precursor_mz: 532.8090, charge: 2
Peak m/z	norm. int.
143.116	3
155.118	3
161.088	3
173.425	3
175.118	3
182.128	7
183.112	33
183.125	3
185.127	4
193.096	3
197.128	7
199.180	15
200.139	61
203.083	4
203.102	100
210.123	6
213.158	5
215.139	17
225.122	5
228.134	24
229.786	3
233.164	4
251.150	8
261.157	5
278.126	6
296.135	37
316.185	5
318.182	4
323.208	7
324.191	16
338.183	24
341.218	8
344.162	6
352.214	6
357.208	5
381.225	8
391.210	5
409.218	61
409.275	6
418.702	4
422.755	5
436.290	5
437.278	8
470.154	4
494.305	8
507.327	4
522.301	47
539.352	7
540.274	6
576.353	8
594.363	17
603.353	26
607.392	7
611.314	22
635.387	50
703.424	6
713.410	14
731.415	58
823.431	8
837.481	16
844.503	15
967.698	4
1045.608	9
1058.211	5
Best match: QVLIASHLPS [99%]
Mods: none
Molecular formula: C48H81N13O14
Share of listed intensity explained: 59%
Bond coverage: 6 of 9
Measured neutral mass: 1063.603 Da
Specificity: one end was not made by the enzyme
Stretches of unproven order: Q1-V2, S6-H7, P9-S10
Fragment ions: int IA (185.127), a2 (200.139), y2 (203.102), b2-18 (210.123), int VL (213.158), b2 (228.134), int HL (251.150), int ASH-18 (278.126), int ASH (296.135), y3 (316.185), b3-18 (323.208), b3-17 (324.191), int SHL (338.183), b3 (341.218), int IASH (409.218), b8-18^2 (422.755), b4-18 (436.290), b4-17 (437.278), b5-18 (507.327), y5 (540.274), b6-18 (594.363), y6 (611.314), b7-18 (731.415), y8 (837.481), b8-18 (844.503)

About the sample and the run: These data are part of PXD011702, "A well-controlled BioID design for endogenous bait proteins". The origin of the sample is Homo sapiens. The sample: strain: HCT116; material: cells; treatment: doxorubicin and biotin; dose: doxorubicin 1 µM; biotin 50 µM; time: 24 h; medium: McCoy's 5A with dialyzed FBS; extract: streptavidin enrichment of biotinylated proteins. Peptides were generated by digestion with trypsin. Note that the instrument was Q Exactive. Charge deconvolution was applied to those fragments whose charge was readable.